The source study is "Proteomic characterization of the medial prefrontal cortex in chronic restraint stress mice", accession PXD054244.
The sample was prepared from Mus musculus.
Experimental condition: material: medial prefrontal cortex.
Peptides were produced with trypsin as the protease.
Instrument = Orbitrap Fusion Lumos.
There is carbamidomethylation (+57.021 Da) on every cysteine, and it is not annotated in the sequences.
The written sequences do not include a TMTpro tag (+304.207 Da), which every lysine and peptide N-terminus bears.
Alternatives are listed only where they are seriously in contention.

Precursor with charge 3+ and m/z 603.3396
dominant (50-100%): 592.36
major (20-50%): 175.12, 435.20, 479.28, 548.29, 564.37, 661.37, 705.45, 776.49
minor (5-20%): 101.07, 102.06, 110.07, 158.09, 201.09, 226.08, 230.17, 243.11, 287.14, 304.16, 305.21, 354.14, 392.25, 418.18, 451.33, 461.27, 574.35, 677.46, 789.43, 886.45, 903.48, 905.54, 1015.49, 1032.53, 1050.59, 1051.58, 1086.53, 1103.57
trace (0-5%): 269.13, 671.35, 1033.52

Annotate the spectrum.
{"175.12": "y1 +R", "304.16": "y2 +E", "435.20": "y3 +M", "548.29": "y4 +L", "661.37": "y5 +I", "789.43": "y6 +Q", "903.48": "y7 +N", "1032.53": "y8 +E", "1103.57": "y9 +A", "392.25": "b1 +S", "479.28": "b2 +S", "592.36": "b3 +L", "705.45": "b4 +L", "776.49": "b5 +A", "905.54": "b6 +E", "158.09": "y1-NH3", "287.14": "y2-NH3", "418.18": "y3-NH3", "886.45": "y7-NH3", "1015.49": "y8-NH3", "1086.53": "y9-NH3", "461.27": "b2-H2O", "574.35": "b3-H2O", "564.37": "a3", "677.46": "a4", "201.09": "int AE", "243.11": "int NQ", "101.07": "imm(Q)", "102.06": "imm(E)", "305.21": "intact tag"}

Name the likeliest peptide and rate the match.
SSLLAENQILMER (0.99)